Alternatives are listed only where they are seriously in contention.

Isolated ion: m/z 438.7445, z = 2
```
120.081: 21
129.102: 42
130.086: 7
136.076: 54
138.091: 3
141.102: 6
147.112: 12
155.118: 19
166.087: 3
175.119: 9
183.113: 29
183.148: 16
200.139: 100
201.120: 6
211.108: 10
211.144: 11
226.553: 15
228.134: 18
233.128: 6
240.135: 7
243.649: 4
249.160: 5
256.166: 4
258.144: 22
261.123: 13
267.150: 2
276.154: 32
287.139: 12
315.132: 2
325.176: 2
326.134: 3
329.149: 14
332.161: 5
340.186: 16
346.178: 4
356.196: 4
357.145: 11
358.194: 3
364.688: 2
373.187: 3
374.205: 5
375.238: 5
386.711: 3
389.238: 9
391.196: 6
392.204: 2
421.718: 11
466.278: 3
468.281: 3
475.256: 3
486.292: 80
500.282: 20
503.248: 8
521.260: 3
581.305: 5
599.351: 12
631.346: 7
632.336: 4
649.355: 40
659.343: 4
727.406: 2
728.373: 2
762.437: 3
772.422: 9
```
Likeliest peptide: NLYPIEK 99%
Mods: none
Chemical formula: C41H65N9O12
Calculated mass: 875.4753 Da
Bonds covered: 6 of 6
Organism: Fervidobacterium pennivorans
Fragment ions: a2 at 200.139; y4 at 486.292; imm. Y at 136.076; y1-H2O at 129.102; y5 at 649.355; y2 at 276.154; y2-H2O at 258.144; b2 at 228.134; int PI-CO at 183.148; int PIE at 340.186; int YP at 261.123; y1 at 147.112; int PI at 211.144; b2-NH3 at 211.108; y3 at 389.238; int YPIE at 503.248; y5-H2O at 631.346; y1-NH3 at 130.086; int YP-CO at 233.128; b3 at 391.196; int LYP at 374.205; y4^2+ at 243.649; y6 at 762.437; y4-H2O at 468.281; b3-H2O at 373.187; y5^2+ at 325.176

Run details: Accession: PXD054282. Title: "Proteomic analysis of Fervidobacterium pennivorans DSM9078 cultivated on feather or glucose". The sample material stems from Fervidobacterium pennivorans DSM 9078. Sample conditions: strain: DSM 9078; genome: CP003260. Cleaved with trypsin. Spectra from Orbitrap Exploris 480.